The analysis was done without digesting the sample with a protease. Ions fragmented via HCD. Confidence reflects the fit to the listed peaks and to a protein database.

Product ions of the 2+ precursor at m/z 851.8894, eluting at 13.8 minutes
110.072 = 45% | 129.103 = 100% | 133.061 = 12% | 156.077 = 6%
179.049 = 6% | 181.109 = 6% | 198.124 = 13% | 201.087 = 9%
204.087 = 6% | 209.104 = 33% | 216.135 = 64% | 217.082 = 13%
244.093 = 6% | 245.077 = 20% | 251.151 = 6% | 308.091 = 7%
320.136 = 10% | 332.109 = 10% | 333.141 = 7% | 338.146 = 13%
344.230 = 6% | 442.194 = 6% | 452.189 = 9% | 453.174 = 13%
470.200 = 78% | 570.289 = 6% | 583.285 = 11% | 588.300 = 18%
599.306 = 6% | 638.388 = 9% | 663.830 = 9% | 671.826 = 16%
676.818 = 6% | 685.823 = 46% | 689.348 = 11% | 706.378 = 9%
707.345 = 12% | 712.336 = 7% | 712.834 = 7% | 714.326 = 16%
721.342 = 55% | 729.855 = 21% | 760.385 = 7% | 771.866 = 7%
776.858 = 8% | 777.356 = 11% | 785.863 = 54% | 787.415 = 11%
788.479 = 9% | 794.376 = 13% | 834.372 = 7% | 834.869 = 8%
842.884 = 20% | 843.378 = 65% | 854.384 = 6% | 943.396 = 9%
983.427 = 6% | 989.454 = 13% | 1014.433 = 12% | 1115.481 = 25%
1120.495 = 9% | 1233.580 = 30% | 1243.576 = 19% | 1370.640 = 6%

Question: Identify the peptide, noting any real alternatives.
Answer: DESKKTANDMIHAEN
Certainty: very high, 99%

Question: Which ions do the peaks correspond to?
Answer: 110.07 [immonium H], 133.06 [y1], 181.11 [internal HA-CO], 198.12 [internal SK-H2O], 201.09 [internal AE], 209.10 [internal HA], 216.14 [internal SK], 217.08 [a2], 244.09 [y2-H2O], 245.08 [b2], 251.15 [internal IH], 320.14 [internal HAE-H2O], 332.11 [b3], 333.14 [y3], 338.15 [internal HAE], 344.23 [internal SKK], 442.19 [b4-H2O], 452.19 [y4-H2O], 453.17 [y4-NH3], 470.20 [y4], 570.29 [b5-H2O], 583.29 [y5], 588.30 [b5], 676.82 [b12-H2O^2], 685.82 [b12^2], 689.35 [b6], 712.34 [b13-H2O^2], 712.83 [b13-NH3^2], 714.33 [y6], 721.34 [b13^2], 729.86 [y13^2], 760.39 [b7], 776.86 [b14-H2O^2], 777.36 [b14-NH3^2], 785.86 [b14^2], 794.38 [y14^2], 842.88 [precursor-H2O^2], 843.38 [precursor-NH3^2], 943.40 [y8], 989.45 [b9], 1014.43 [y9], 1115.48 [y10], 1120.50 [b10], 1233.58 [b11], 1243.58 [y11], 1370.64 [b12]

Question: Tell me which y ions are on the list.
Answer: y1, y3, y4, y5, y6, y8, y9, y10, y11, y13 and y14.

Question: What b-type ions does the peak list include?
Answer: b2, b3, b5, b6, b7, b9, b10, b11, b12, b13 and b14.

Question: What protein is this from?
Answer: Moesin (Msn, P26041), residues 534 to 548.

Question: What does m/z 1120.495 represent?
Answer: Assignment for m/z 1120.495: b10, i.e. the first 10 residues (DESKKTANDM), charge 1+.